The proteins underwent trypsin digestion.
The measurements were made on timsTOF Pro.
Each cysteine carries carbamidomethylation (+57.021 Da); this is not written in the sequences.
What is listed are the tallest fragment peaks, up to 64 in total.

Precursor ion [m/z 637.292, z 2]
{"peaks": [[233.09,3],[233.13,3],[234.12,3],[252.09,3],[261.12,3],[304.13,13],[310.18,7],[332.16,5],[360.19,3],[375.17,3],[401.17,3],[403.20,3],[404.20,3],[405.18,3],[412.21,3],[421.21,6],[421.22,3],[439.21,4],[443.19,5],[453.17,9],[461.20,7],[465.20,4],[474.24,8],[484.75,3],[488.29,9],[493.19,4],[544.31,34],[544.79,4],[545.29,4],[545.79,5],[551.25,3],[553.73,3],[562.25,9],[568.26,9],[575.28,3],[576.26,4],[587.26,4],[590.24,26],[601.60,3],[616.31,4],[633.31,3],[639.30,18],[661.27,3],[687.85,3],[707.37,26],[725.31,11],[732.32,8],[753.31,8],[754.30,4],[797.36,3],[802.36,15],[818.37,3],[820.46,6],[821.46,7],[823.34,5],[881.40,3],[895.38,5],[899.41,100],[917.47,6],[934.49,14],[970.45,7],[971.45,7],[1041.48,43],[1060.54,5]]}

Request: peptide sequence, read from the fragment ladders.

In neutral form, the 2+ precursor at m/z 637.292 has a mass of 1272.569 Da.

y ions, from the C-terminus, starting at water plus a proton (19.018):
y2 310.18: +291.16 = a gap that could be K + Y
y3 439.21: +129.03 = E
y4 568.26: +129.05 = E
y5 639.30: +71.04 = A
y6 802.36: +163.06 = Y
y7 899.41: +97.05 = P
y8 970.45: +71.04 = A
y9 1041.48: +71.03 = A
Subtracting the last y ion from MH+: 232.10 = a gap that could be M + T

b series, reading in from the N-terminus, initial value a proton (1.007):
b? 304.13: +303.12 = a gap that could be M(+15.99) + R
b? 375.17: +71.04 = A

What the steps support is <232.10>AAPYAEE<291.16>; they leave the rest open.

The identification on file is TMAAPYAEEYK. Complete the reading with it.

232.10 = TM (calculated 232.088)
291.16 = YK (calculated 291.158)
Its calculated mass is 1272.570 Da, and the precursor gives 1272.569.

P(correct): 0.99
Ions assigned:
310.18 y2 +YK
439.21 y3 +E
568.26 y4 +E
639.30 y5 +A
802.36 y6 +Y
899.41 y7 +P
970.45 y8 +A
1041.48 y9 +A
304.13 b3 +TMA
375.17 b4 +A
421.21 y3-H2O
881.40 y7-H2O
403.20 internal AAPY
461.20 internal PYAE
493.19 internal YAEE
590.24 internal PYAEE
971.45 y8 iso1